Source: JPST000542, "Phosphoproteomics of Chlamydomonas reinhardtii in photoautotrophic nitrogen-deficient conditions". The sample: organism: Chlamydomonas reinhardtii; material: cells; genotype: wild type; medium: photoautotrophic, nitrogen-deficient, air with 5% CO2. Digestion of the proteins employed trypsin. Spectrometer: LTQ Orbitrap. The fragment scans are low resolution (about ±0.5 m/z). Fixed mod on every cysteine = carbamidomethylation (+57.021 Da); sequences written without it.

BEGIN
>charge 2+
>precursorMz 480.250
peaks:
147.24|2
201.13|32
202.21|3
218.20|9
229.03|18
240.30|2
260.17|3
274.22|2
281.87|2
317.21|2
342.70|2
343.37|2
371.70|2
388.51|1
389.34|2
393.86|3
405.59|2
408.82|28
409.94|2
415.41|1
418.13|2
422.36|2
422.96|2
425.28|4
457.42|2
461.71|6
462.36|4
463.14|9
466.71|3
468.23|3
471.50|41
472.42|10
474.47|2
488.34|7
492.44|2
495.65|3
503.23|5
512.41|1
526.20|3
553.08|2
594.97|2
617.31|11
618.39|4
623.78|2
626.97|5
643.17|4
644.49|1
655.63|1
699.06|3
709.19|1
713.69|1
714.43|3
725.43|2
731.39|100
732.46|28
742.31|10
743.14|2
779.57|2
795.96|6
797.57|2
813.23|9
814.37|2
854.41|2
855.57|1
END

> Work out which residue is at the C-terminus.
Lysine, written K.

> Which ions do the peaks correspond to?
218.20 y2 +AK
317.21 y3 +V
503.23 y4 +W
617.31 y5 +N
731.39 y6 +N
229.03 b2 +DI
643.17 b5 +NNW
742.31 b6 +V
813.23 b7 +A
201.13 a2
471.50 precursor-18^2
618.39 y5 M+1
732.46 y6 M+1
743.14 b6 M+1
814.37 b7 M+1

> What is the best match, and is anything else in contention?
DINNWVAK
Confidence: secure
Competing matches: nothing close